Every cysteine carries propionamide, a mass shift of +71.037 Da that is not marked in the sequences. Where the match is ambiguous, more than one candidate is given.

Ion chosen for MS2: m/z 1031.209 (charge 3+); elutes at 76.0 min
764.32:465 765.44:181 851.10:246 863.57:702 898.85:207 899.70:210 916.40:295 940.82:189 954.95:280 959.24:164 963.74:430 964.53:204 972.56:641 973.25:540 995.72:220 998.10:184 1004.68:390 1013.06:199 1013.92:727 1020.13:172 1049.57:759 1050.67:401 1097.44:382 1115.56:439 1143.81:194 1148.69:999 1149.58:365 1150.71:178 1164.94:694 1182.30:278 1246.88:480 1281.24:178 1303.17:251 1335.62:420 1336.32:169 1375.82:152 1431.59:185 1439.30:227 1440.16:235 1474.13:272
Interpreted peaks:
764.32	y6
863.57	y7
1049.57	y8
1148.69	y9
1375.82	y11
940.82	y15^2
1097.44	y18^2
1182.30	y20^2
1303.17	y23^2
1439.30	y26^2
899.70	b10
916.40	b18^2
972.56	b19^2
1115.56	b21^2
1164.94	b22^2
1335.62	b25^2
963.74	b19-H2O^2
765.44	y6+i
1050.67	y8+i
1149.58	y9+i
Suggested sequence: TIADSIGAGLSLIDKNFNIVWVNQVM[+15.9949]EK
Conf.: strong
PTMs: oxidation on M26 | Theoretical neutral mass: 3090.6060 Da | Explained intensity: 61% | Bond coverage: 12 of 27 | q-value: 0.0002

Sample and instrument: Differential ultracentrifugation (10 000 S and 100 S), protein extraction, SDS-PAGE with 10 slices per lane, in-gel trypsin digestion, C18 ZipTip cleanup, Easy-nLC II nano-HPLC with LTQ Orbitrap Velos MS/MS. Conditions of this sample: run type: fraction series; organism: Methanosaeta and Candidatus Velamenicoccus archaeovorus (enrichment culture); material: cells; medium: methanogenic medium with limonene as carbon source; extract: 10 000 S pellet (10kS cells); fraction: gel slice 02. Digestion protease: trypsin. The spectra come from LTQ Orbitrap Velos, and fragmentation was by CID. MS2 resolution: low (0.5 m/z tolerance).